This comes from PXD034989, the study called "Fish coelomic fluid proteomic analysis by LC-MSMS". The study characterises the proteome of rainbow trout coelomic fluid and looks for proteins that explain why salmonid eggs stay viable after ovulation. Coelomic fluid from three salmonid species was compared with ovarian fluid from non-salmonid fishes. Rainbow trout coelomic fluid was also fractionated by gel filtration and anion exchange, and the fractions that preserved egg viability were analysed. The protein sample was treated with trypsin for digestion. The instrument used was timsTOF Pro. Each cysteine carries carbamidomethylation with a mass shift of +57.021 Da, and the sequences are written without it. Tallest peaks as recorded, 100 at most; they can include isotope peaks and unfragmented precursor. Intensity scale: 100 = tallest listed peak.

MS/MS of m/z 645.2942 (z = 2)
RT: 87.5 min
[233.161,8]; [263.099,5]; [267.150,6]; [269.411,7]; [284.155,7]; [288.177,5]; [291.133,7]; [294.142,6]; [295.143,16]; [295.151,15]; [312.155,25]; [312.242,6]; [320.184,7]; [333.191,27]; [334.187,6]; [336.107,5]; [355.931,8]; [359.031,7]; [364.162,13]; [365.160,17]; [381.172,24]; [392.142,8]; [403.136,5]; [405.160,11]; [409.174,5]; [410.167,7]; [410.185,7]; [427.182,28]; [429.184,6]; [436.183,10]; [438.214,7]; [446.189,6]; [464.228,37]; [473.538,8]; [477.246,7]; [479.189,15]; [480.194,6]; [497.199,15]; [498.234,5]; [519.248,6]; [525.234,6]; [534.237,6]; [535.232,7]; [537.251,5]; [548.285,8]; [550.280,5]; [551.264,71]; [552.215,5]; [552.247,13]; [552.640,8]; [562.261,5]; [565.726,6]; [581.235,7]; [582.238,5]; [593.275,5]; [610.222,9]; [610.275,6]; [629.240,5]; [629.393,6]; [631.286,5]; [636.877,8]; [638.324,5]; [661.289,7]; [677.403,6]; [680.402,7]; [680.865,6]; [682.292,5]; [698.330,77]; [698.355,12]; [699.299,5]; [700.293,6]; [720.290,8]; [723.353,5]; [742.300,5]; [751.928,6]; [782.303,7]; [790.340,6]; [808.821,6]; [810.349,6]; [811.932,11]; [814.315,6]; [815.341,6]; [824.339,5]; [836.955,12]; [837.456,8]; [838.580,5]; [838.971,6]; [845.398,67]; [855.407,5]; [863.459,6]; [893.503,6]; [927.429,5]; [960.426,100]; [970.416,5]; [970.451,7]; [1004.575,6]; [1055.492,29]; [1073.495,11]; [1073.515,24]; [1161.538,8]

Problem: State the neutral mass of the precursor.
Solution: Evaluating 2 × (m/z − 1.00728) gives 1288.574 Da.

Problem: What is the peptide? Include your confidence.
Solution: ESLDFFSMWK
Confidence: 0.99

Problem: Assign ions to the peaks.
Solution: 263.099: internal DF | 267.150: internal FF-CO | 295.143: internal FF | 312.155: b3-H2O | 333.191: y2 | 405.160: internal SMW | 410.167: internal DFF | 427.182: b4-H2O | 464.228: y3 | 497.199: internal DFFS | 534.237: y4-NH3 | 537.251: y8(2+) | 551.264: y4 | 698.330: y5 | 845.398: y6 | 960.426: y7 | 1055.492: y8-H2O | 1073.515: y8

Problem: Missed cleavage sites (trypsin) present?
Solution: Missed cleavages: none.

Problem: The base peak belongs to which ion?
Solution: m/z 960.426: y7, the last 7 residues (DFFSMWK), charge 1+.

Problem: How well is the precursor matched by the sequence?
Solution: The expected m/z is 645.2972, making the error -4.6 ppm.

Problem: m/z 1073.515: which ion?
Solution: The signal at m/z 1073.515 is annotated y8: the last 8 residues (LDFFSMWK), charge 1+.